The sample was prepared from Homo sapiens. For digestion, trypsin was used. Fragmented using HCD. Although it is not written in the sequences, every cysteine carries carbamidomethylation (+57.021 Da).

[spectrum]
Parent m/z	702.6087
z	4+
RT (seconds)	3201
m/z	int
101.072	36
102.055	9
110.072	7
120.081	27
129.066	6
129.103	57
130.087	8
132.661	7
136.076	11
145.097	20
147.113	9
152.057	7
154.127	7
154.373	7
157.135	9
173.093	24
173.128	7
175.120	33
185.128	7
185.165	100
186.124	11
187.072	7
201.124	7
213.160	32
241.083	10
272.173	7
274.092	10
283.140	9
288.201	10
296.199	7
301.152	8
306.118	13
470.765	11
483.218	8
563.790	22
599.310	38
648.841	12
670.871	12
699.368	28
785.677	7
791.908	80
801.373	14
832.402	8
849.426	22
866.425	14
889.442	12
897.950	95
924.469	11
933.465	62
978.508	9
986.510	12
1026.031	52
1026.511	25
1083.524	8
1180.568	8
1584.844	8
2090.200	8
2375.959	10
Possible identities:
1) IVTAQEN[Deamidated]GKAPDGQTVAGEVMGPQRPR: 95%
Mods: deamidation on N7
Formula: C117H195N37O41S
Monoisotopic mass: 2806.4032 Da
Share of listed intensity explained: 71%
Precursor neutral mass: 2806.406 Da
Order not shown by the fragments: I1-V2, T3-E6, G8-K9, G13-Q14, G18-E19, V20-R25
Annotation: 101.072 is imm Q, 102.055 is imm E, 129.066 is int. AG, 145.097 is int. TA-28, 173.093 is int. TA, 173.128 is int. VT-28, 175.120 is y1, 185.165 is a2, 186.124 is int. GK, 187.072 is int. GE, 201.124 is int. VT, 213.160 is b2, 272.173 is y2, 283.140 is int. GPQ, 296.199 is b3-18, 301.152 is int. TAQ, 470.765 is y8^2, 563.790 is y10^2, 599.310 is y11^2, 648.841 is y12^2, 699.368 is y13^2, 791.908 is y15^2, 832.402 is b17-18^2, 849.426 is y16^2, 889.442 is y17-17^2, 897.950 is y17^2, 924.469 is b9-18, 933.465 is y18^2, 1026.031 is y20^2, 1083.524 is y21^2, 1180.568 is y11-17